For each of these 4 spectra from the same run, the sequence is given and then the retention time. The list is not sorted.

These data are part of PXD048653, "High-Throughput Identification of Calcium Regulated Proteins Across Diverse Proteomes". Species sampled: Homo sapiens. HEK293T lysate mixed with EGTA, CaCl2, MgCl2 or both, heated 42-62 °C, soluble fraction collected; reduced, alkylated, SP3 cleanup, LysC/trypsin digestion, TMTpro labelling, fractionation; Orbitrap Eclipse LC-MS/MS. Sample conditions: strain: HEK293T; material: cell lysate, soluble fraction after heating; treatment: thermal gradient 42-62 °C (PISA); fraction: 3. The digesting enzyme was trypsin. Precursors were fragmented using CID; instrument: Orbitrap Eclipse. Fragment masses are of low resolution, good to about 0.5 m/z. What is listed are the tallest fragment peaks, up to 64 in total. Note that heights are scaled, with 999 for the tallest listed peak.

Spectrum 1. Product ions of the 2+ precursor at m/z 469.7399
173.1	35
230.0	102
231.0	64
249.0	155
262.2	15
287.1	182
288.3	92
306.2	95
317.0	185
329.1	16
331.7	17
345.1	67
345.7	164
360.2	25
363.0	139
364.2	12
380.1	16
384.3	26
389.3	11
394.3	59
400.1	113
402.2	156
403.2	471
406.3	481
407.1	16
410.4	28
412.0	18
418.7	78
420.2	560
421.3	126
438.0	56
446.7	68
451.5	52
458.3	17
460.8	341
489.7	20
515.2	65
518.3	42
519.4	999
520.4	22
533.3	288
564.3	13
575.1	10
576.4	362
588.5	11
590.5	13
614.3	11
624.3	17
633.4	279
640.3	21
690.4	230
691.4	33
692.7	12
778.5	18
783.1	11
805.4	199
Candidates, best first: {"[+304.2071]-TIGGGDD": "confident, 99%"}
Fragment assignments:
173.1	35	?
230.0	102	?
231.0	64	?
249.0	155	y2
262.2	15	?
287.1	182	?
288.3	92	?
306.2	95	y3
317.0	185	?
329.1	16	?
331.7	17	?
345.1	67	y4-H2O
345.7	164	?
360.2	25	?
363.0	139	y4
364.2	12	y4+i
380.1	16	?
384.3	26	?
389.3	11	?
394.3	59	?
400.1	113	?
402.2	156	y5-H2O
403.2	471	?
406.3	481	b1
407.1	16	?
410.4	28	?
412.0	18	?
418.7	78	?
420.2	560	y5
421.3	126	y5+i
438.0	56	?
446.7	68	?
451.5	52	?
458.3	17	?
460.8	341	prec-H2O^2
489.7	20	?
515.2	65	y6-H2O
518.3	42	?
519.4	999	b2
520.4	22	b2+i
533.3	288	y6
564.3	13	?
575.1	10	?
576.4	362	b3
588.5	11	?
590.5	13	?
614.3	11	?
624.3	17	?
633.4	279	b4
640.3	21	?
690.4	230	b5
691.4	33	b5+i
692.7	12	?
778.5	18	?
783.1	11	?
805.4	199	b6
Retention time: 10.7 min

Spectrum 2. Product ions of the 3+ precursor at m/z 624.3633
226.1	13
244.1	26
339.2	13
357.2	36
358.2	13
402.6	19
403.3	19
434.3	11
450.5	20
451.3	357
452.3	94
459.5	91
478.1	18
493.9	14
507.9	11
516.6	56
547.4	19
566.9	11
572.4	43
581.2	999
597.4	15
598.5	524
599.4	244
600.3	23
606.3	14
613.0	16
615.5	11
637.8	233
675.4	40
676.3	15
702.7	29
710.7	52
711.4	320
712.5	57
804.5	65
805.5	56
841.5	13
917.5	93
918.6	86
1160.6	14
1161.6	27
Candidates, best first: {"[+304.2071]-ELQELNELFK[+304.2071]": "confident, 99%"}
Fragment assignments:
226.1	13	?
244.1	26	?
339.2	13	?
357.2	36	?
358.2	13	?
402.6	19	?
403.3	19	?
434.3	11	?
450.5	20	?
451.3	357	y1
452.3	94	y1+i
459.5	91	b5^2
478.1	18	?
493.9	14	?
507.9	11	?
516.6	56	b6^2
547.4	19	b2
566.9	11	?
572.4	43	?
581.2	999	b7^2
597.4	15	?
598.5	524	y2
599.4	244	y2+i
600.3	23	?
606.3	14	?
613.0	16	?
615.5	11	?
637.8	233	b8^2
675.4	40	b3
676.3	15	b3+i
702.7	29	?
710.7	52	?
711.4	320	y3
712.5	57	y3+i
804.5	65	b4
805.5	56	?
841.5	13	?
917.5	93	b5
918.6	86	?
1160.6	14	b7
1161.6	27	?
Retention time: 150.1 min

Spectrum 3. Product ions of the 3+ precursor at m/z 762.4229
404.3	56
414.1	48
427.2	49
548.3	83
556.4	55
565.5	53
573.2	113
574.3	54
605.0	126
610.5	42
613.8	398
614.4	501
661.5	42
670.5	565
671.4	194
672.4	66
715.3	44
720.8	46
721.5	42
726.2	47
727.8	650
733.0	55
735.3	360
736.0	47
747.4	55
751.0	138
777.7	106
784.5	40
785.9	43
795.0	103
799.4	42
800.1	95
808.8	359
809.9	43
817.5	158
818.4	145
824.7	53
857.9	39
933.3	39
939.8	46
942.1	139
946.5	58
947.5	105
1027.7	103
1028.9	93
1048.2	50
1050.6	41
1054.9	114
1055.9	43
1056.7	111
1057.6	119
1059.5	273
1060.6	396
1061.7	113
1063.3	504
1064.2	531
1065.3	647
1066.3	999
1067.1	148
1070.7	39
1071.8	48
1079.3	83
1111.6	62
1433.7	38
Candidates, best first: {"[+304.2071]-VK[+304.2071]W[+31.9898]GDIEFPPPFGR": "fairly confident, 85%", "anything else": "doubtful, 15%"}
Fragment assignments:
404.3	56	b1
414.1	48	?
427.2	49	?
548.3	83	?
556.4	55	?
565.5	53	?
573.2	113	y5
574.3	54	y5+i
605.0	126	?
610.5	42	?
613.8	398	b5^2
614.4	501	?
661.5	42	?
670.5	565	y6
671.4	194	y6+i
672.4	66	?
715.3	44	?
720.8	46	?
721.5	42	?
726.2	47	?
727.8	650	?
733.0	55	?
735.3	360	b7^2
736.0	47	?
747.4	55	?
751.0	138	?
777.7	106	?
784.5	40	?
785.9	43	?
795.0	103	?
799.4	42	?
800.1	95	?
808.8	359	b8^2 or a2
809.9	43	?
817.5	158	y7
818.4	145	?
824.7	53	?
857.9	39	?
933.3	39	?
939.8	46	?
942.1	139	?
946.5	58	y8
947.5	105	?
1027.7	103	b12^2
1028.9	93	?
1048.2	50	?
1050.6	41	?
1054.9	114	b3
1055.9	43	b3+i
1056.7	111	?
1057.6	119	?
1059.5	273	y9
1060.6	396	?
1061.7	113	?
1063.3	504	?
1064.2	531	?
1065.3	647	?
1066.3	999	?
1067.1	148	?
1070.7	39	?
1071.8	48	?
1079.3	83	?
1111.6	62	b4
1433.7	38	?
Retention time: 136.0 min

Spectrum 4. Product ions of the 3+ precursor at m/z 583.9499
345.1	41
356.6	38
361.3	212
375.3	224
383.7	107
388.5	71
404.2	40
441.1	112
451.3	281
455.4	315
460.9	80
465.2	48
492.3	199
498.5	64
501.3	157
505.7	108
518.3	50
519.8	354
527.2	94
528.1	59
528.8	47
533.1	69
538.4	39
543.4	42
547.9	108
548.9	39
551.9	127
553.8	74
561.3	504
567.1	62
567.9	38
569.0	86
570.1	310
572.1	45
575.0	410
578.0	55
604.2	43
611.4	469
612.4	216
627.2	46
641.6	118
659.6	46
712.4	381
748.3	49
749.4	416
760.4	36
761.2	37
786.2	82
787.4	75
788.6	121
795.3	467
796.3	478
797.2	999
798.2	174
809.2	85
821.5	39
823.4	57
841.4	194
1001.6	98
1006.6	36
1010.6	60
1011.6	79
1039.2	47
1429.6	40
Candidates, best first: {"[+304.2071]-C[+57.0215]FHC[+57.0215]ETC[+57.0215]K[+304.2071]": "confident, 99%"}
Fragment assignments:
345.1	41	?
356.6	38	y3^2
361.3	212	?
375.3	224	b3^2
383.7	107	?
388.5	71	?
404.2	40	?
441.1	112	?
451.3	281	y1
455.4	315	b4^2
460.9	80	?
465.2	48	b1
492.3	199	y5-H2O^2
498.5	64	?
501.3	157	y5^2
505.7	108	?
518.3	50	?
519.8	354	b5^2
527.2	94	?
528.1	59	?
528.8	47	?
533.1	69	?
538.4	39	?
543.4	42	?
547.9	108	?
548.9	39	?
551.9	127	?
553.8	74	?
561.3	504	?
567.1	62	?
567.9	38	?
569.0	86	?
570.1	310	y6^2
572.1	45	?
575.0	410	?
578.0	55	prec-H2O^3
604.2	43	?
611.4	469	y2
612.4	216	?
627.2	46	?
641.6	118	?
659.6	46	?
712.4	381	y3
748.3	49	?
749.4	416	b3
760.4	36	?
761.2	37	?
786.2	82	?
787.4	75	?
788.6	121	?
795.3	467	?
796.3	478	?
797.2	999	?
798.2	174	?
809.2	85	?
821.5	39	?
823.4	57	y4-H2O
841.4	194	y4
1001.6	98	y5
1006.6	36	?
1010.6	60	?
1011.6	79	?
1039.2	47	?
1429.6	40	?
Retention time: 19.1 min